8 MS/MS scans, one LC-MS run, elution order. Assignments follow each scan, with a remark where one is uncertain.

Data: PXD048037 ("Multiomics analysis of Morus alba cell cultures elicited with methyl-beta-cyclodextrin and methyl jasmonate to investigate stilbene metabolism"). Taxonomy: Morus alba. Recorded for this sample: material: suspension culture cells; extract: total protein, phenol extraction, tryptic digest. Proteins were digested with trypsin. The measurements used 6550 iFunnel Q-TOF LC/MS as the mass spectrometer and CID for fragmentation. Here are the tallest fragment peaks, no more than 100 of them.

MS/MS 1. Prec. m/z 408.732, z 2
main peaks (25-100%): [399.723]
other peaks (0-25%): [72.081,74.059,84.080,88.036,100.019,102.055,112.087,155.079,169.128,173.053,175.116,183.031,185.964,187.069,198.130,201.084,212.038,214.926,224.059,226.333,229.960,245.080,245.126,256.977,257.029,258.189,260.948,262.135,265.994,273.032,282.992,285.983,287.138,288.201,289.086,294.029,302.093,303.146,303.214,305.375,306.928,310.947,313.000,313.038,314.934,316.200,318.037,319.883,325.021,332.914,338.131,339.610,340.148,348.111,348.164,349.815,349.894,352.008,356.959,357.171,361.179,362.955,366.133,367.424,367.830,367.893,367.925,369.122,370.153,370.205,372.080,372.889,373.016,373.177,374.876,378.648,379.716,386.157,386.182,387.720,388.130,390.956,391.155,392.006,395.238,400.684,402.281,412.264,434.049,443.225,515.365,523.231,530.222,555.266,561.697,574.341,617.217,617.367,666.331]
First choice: EGDLVKR - 40%; else something else - 60%
Ion assignments: 72.081 V immonium, 84.080 K-NH3 immonium, 102.055 a1, 112.087 R-NH3 immonium, 175.116 y1, 187.069 b2, 258.189 y4(2+), 302.093 b3, 303.214 y2, 399.723 p-H2O(2+), 402.281 y3, 515.365 y4

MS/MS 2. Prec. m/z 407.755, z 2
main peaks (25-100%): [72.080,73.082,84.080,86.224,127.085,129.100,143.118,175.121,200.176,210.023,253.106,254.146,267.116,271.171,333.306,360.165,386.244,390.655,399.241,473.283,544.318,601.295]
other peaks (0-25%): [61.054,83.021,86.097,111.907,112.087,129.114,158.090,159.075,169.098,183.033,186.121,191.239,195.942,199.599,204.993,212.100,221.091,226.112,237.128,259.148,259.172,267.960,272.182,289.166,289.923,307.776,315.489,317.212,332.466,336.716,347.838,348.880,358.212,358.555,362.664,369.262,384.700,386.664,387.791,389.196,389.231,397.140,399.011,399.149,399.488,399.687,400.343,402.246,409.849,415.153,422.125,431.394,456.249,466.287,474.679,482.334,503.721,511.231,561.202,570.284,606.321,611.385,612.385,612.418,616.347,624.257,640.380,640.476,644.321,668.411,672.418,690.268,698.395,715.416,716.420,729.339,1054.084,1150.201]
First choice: no confident match

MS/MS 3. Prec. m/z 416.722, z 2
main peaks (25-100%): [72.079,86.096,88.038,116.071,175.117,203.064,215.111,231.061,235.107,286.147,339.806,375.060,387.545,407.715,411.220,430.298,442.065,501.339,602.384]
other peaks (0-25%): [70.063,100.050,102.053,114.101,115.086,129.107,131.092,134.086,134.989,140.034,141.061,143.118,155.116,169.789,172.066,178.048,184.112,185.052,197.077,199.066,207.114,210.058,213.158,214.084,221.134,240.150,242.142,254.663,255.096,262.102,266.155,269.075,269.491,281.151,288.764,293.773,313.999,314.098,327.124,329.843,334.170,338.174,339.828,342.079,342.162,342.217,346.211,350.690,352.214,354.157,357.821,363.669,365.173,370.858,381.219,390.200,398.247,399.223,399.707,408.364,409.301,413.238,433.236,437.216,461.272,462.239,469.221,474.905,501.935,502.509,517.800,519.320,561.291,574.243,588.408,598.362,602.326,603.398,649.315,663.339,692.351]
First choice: no peptide assigned

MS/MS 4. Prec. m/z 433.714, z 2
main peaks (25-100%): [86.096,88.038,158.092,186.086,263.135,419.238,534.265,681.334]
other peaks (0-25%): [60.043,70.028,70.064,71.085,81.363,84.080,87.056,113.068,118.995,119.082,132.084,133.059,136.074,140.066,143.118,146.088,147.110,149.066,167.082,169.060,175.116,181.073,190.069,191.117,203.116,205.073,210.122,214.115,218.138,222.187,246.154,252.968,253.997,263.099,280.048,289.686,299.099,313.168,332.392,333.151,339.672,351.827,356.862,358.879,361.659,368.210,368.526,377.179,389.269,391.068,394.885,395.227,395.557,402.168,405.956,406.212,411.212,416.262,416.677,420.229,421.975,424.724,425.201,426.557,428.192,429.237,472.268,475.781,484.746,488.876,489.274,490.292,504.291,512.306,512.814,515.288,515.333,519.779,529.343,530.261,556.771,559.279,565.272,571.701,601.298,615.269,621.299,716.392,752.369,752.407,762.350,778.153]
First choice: NAFQMGAK - 60%; else something else - 40%
Ion assignments: 84.080 K-NH3 immonium, 87.056 a1, 147.110 y1, 158.092 a2, 169.060 b2-NH3, 186.086 b2, 333.151 b3, 406.212 y4, 425.201 p-NH3(2+), 534.265 y5, 681.334 y6, 752.369 y7

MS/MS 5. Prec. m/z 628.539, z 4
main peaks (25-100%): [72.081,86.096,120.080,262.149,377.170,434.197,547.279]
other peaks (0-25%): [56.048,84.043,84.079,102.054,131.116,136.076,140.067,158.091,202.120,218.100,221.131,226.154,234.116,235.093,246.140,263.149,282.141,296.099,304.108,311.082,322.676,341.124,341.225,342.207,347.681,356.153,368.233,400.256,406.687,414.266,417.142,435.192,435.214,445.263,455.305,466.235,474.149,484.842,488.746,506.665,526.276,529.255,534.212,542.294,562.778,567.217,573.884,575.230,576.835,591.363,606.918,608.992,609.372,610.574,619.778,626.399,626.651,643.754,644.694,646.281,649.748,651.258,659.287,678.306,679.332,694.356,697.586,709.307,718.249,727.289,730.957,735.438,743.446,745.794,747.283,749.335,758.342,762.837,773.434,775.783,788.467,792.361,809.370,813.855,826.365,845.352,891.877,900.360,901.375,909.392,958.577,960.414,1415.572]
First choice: unidentified

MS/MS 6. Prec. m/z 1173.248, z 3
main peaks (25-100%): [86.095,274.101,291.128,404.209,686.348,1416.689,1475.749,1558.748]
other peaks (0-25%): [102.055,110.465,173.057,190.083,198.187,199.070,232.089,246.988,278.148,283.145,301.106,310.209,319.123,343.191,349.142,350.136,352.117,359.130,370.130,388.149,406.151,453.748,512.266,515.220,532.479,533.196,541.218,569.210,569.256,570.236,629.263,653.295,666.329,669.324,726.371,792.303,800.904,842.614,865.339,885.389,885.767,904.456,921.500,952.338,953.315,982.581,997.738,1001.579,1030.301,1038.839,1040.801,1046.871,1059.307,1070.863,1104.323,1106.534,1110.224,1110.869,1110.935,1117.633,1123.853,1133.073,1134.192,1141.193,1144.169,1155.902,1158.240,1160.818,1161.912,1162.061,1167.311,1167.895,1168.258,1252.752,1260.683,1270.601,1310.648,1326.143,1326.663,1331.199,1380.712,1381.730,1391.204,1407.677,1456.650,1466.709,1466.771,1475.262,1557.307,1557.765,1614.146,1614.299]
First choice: no confident match

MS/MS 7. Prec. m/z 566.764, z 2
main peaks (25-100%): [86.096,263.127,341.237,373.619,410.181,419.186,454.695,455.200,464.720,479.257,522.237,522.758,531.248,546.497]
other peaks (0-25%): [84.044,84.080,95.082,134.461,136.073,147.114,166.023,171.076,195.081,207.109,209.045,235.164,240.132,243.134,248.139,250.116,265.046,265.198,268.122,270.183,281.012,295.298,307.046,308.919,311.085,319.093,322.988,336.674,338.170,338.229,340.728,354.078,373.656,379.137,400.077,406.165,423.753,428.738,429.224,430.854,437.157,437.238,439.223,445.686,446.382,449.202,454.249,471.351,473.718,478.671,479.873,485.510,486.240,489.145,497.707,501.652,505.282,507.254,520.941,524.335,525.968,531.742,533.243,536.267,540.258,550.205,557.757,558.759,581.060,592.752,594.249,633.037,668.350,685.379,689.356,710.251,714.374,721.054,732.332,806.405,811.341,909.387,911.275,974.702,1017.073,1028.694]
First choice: no confident match

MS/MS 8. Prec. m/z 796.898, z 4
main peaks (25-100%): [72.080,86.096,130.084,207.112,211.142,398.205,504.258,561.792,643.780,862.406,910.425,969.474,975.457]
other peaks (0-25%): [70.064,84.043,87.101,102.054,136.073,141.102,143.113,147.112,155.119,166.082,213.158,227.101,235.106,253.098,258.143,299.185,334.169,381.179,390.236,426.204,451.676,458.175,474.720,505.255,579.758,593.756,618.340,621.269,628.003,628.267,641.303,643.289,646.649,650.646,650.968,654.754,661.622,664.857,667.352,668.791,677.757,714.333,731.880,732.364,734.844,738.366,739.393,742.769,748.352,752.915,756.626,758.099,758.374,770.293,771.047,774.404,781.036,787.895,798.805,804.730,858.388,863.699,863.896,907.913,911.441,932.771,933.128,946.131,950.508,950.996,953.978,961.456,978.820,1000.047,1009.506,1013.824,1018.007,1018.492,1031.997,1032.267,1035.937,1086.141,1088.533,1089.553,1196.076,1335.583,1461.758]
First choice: unassigned